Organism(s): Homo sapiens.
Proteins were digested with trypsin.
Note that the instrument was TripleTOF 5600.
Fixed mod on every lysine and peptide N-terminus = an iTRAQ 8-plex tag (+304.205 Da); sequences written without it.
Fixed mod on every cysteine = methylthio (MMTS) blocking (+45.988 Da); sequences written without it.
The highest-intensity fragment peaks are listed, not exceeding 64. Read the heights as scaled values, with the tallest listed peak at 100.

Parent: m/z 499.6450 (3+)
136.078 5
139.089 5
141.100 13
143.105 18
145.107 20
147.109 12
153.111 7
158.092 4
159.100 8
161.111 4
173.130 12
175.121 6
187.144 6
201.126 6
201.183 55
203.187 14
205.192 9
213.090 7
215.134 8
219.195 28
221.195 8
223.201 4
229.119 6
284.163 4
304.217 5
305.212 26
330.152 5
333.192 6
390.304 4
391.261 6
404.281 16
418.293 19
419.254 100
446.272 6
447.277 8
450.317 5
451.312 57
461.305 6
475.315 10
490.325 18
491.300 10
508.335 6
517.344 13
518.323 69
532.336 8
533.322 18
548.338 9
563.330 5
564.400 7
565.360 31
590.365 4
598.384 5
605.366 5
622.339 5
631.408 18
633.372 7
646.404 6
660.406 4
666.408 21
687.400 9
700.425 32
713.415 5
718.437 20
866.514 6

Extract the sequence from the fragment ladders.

With m/z 499.6450 and charge 3+, the precursor has a neutral mass of 1495.913 Da.

For the y series, read from the C-terminus and start from water plus a proton (19.018):
y1 451.312: +432.294 = K(+304.21)
y2 565.360: +114.048 = N
y3 666.408: +101.048 = T
y5 866.514: +200.106 = a gap consistent with L/I + S, or T + V
Gap between the last y ion and the whole peptide (MH+): 630.41 = residues not identified by this step

From the N-terminus, the b series, with one proton (1.007) as its origin:
b1 419.254: +418.247 = N with the terminal +304.21
b2 518.323: +99.069 = V
b3 631.408: +113.085 = L/I
b4 718.437: +87.029 = S

From b 718.437, y 666.408 and the neutral mass: 113.08 = L/I

The match is the peptide NVLSLTNK. Its calculated mass is 1495.918 Da. These steps cannot tell L from I.

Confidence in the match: 99%
Assignments: 305.21 [tag ion] | 391.26 [a1] | 419.25 [b1] | 451.31 [y1] | 490.33 [a2] | 518.32 [b2] | 548.34 [y2-NH3] | 565.36 [y2] | 631.41 [b3] | 666.41 [y3] | 700.43 [b4-H2O] | 718.44 [b4] | 866.51 [y5]